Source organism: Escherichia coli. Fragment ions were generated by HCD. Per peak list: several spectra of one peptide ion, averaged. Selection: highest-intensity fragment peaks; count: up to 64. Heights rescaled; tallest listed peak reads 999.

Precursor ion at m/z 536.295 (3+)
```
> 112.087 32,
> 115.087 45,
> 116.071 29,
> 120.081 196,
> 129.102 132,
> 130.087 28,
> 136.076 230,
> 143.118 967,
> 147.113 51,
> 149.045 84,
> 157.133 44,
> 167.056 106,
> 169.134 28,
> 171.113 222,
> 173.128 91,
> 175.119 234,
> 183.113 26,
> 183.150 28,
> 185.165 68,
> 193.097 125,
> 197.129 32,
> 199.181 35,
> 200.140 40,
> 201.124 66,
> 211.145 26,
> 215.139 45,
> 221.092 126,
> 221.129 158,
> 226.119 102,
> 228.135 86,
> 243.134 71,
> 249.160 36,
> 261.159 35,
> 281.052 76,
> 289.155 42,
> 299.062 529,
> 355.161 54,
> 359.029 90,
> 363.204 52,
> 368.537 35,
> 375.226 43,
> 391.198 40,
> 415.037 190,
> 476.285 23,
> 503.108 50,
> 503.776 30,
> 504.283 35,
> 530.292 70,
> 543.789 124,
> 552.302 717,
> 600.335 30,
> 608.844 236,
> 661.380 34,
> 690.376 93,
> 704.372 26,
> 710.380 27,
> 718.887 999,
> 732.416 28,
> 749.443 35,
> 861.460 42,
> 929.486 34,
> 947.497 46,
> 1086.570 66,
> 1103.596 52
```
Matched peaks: 175.119 y1 +R | 749.443 y6 | 375.226 y6++ | 503.776 y8++ +QE | 1103.596 y9 +P | 552.302 y9++ | 608.844 y10++ +L | 690.376 y11++ +Y | 718.887 y12++ +G | 171.113 b2 +GI | 228.135 b3 +G | 391.198 b4 +Y | 504.283 b5 +L | 661.380 y5-NH3 | 732.416 y6-NH3 | 861.460 y7-NH3 | 1086.570 y9-NH3 | 543.789 y9-NH3++ | 600.335 y10-NH3++ | 710.380 y12-NH3++ | 143.118 a2 | 200.140 a3 | 363.204 a4 | 476.285 a5 | 530.292 prec-H2O+++ | 173.128 int SI-CO | 183.113 int SI-H2O | 183.150 int LP-CO | 193.097 int GY-CO | 201.124 int SI | 211.145 int LP | 221.092 int GY | 226.119 int PQ | 261.159 int IF | 355.161 int PQE | 112.087 immonium R-NH3 | 120.081 immonium F | 136.076 immonium Y
Peptide candidates:
1. GIGYLPQEASIFRR [confident, 99%]
Chemical formula: C73H115N21O20
Cleavages seen: 7 of 13
Protein match: Lipopolysaccharide export system ATP-binding protein LptB (lptB, P0A9V1)
Protein positions: 79-92
Residues the ladder does not order: G1-I2, Q7-E8, A9-R13